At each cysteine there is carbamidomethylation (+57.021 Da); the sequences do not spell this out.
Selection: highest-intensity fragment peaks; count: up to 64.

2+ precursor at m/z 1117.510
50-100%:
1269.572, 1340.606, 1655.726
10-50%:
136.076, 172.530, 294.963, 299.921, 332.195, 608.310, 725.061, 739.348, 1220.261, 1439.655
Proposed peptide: GSYGTLSEVAGDMNIMFENAK - very likely
PTMs: none; Monoisotopic mass: 2233.0031 Da; Backbone bonds with an ion: 6 of 20; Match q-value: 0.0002; Measured neutral mass: 2233.005 Da; Order taken from the database: G1-E8, G11-I15, F17-E18, N19-K21
Peak labels: 332.195 = y3; 608.310 = y5; 739.348 = y6; 1269.572 = y11; 1340.606 = y12; 1439.655 = y13; 136.076 = Imm-Y

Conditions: Species listed for the study: Spodoptera frugiperda and Trichoplusia ni. Conditions of this sample: strain: High Five; material: cells; extract: tryptic peptides, high pH reversed-phase prefractionated; method: MaxQuant Andromeda peak list, HCD FTMS. Digested with trypsin. The software merged each recognised isotope cluster into one peak at charge 1.